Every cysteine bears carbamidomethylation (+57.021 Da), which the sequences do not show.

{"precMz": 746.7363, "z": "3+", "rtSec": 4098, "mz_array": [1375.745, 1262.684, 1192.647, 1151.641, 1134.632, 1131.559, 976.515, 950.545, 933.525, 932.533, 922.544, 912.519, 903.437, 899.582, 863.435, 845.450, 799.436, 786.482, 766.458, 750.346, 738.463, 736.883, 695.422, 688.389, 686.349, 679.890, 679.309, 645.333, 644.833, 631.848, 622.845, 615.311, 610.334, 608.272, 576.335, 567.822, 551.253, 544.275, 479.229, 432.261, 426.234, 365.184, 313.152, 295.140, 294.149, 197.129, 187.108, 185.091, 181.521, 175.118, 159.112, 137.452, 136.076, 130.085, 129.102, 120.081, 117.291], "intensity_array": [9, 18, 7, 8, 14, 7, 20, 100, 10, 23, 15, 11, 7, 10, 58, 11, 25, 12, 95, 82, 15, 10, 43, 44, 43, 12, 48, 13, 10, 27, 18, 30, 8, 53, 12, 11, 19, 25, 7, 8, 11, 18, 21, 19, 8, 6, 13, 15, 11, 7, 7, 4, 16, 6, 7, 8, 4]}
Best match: SVGRPVVAPSPSQLLAAGGEAM(ox)K (very high)
Elemental formula: C96H164N28O31S
Error: +1.5 ppm
Share of listed intensity explained: 86%
Bond coverage: 14 of 22
Protein match: RNA recognition motif-containing protein (TGME49_240710, S8FAJ1)
Position in protein: 261-283
Organism: Toxoplasma gondii
Residues whose order the peaks leave open: S1-V2, G3-V7, P11-S12, G19-E20, M22-K23
Labelled peaks: 129.102 = y1-18 | 130.085 = y1-17 | 159.112 = a2 | 185.091 = int(PS) | 187.108 = b2 | 197.129 = int(PV) | 294.149 = y2 | 295.140 = int(PSQ-18) | 313.152 = int(PSQ) | 365.184 = y3 | 426.234 = int(PSQL) | 432.261 = b9^2+ | 544.275 = y11-17^2+ | 551.253 = y5 | 567.822 = b12^2+ | 608.272 = y6 | 615.311 = y7-64 | 622.845 = b13-18^2+ | 631.848 = b13^2+ | 644.833 = y13^2+ | 645.333 = y13^2+ 13C | 679.309 = y7 | 686.349 = y8-64 | 688.389 = b14^2+ | 695.422 = b7 | 736.883 = y15^2+ | 738.463 = a8 | 750.346 = y8 | 766.458 = b8 | 799.436 = y9-64 | 863.435 = y9 | 912.519 = y10-64 | 922.544 = a10 | 932.533 = b10-18 | 933.525 = b10-17 | 950.545 = b10 | 976.515 = y10 | 1134.632 = b12 | 1262.684 = b13

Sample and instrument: Material from Toxoplasma gondii ME49 was analysed. The sample: strain: ME49; extract: in-gel tryptic digest. Digest: trypsin. Acquisition was done on Orbitrap Eclipse.